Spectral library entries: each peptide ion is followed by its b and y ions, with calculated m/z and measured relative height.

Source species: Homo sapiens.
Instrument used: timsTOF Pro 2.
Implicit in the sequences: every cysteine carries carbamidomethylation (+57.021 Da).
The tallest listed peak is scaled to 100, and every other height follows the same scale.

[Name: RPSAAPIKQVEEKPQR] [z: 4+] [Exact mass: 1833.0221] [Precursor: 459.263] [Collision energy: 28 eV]
#mz  INTENSITY  label
242.137  79  b5^2
303.178  24  y2
341.193  30  b3
400.230  71  y3
412.230  56  b4
443.243  30  y7^2
475.283  37  b9^2
483.267  73  b5
507.272  25  y8^2
524.817  27  b10^2
528.325  25  y4
571.320  100  y9^2
589.338  4  b11^2
627.862  28  y10^2
653.859  26  b12^2
657.368  28  y5
676.388  24  y11^2
693.404  26  b7
717.907  20  b13^2
786.410  15  y6
790.941  29  y14^2
821.499  19  b8
885.479  24  y7
949.558  22  b9
1013.537  16  y8
1048.626  15  b10
1141.632  17  y9
1177.669  18  b11
END

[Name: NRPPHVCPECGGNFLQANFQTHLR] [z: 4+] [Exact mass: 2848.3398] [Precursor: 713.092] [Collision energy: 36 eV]
#mz  INTENSITY  label
401.222  43  y6^2
425.262  88  y3
431.211  69  b7^2
602.316  45  b5
654.368  74  y5
738.317  61  b13^2
811.851  55  b14^2
868.393  71  b15^2
915.480  67  y7
958.468  98  b8
986.517  61  y8
994.973  34  y17^2
1024.963  100  b18^2
1114.575  50  y9
END

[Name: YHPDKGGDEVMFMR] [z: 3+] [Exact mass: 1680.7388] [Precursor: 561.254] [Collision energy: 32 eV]
#mz  INTENSITY  label
301.130  32  b2
306.159  25  y2
453.228  22  y3
500.212  30  b9^2
513.209  19  b4
549.746  26  b10^2
584.268  45  y4
585.276  80  y10^2
641.304  34  b5
642.789  63  y11^2
683.337  14  y5
691.316  100  y12^2
755.347  22  b7
812.379  14  y6
870.374  24  b8
927.406  19  y7
984.428  23  y8
999.417  30  b9
1041.449  24  y9
1098.485  15  b10
1169.544  24  y10
1284.571  10  y11
END

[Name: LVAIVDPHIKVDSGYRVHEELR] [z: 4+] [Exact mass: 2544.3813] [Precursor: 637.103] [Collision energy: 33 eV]
#mz  INTENSITY  label
213.160  24  b2
284.197  26  b3
288.203  20  y2
397.281  17  b4
417.246  25  y3
496.349  33  b5
546.288  26  y4
593.371  36  b11^2
611.376  24  b6
623.320  95  y10^2
680.834  29  y11^2
683.347  32  y5
730.368  33  y12^2
794.416  29  y13^2
850.958  100  y14^2
919.487  24  y15^2
968.013  84  y16^2
1000.557  3  b18^2
1025.527  26  y17^2
1075.061  31  y18^2
1245.633  13  y10
1360.660  22  y11
END